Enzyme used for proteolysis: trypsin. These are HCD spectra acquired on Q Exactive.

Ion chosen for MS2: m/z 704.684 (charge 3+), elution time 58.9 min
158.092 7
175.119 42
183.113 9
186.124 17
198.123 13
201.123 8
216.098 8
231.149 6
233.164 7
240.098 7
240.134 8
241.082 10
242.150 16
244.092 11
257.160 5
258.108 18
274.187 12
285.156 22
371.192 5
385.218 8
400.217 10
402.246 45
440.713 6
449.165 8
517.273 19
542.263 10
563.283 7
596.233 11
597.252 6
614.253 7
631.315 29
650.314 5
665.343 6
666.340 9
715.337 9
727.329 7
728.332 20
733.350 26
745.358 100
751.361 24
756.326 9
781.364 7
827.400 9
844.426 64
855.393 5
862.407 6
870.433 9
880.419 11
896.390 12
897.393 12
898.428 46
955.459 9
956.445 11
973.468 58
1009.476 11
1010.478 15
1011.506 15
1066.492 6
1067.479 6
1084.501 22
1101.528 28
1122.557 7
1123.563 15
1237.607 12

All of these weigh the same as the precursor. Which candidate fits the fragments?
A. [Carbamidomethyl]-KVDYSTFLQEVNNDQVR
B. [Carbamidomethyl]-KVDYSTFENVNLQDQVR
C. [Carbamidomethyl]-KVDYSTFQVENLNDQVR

Answer: A ([Carbamidomethyl]-KVDYSTFLQEVNNDQVR). Matching the b and y ions to the spectrum gives 16 for A, 10 for B and 11 for C.

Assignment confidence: 90%
Fragment matches:
158.092	y1-NH3
175.119	y1
186.124	b1
216.098	internal-DQ-CO
240.098	internal-QE-H2O
242.150	internal-LQ
244.092	internal-DQ
257.160	y2-NH3
258.108	internal-QE
274.187	y2
371.192	internal-LQE
385.218	y3-NH3
400.217	b3
402.246	y3
440.713	b7-H2O(2+)
517.273	y4
542.263	y9-H2O(2+)
563.283	b4
631.315	y5
650.314	b5
728.332	y6-NH3
733.350	b6-H2O
745.358	y6
751.361	b6
827.400	y7-NH3
844.426	y7
870.433	a7
880.419	b7-H2O
898.428	b7
955.459	y8-H2O
956.445	y8-NH3
973.468	y8
1011.506	b8
1084.501	y9-NH3
1101.528	y9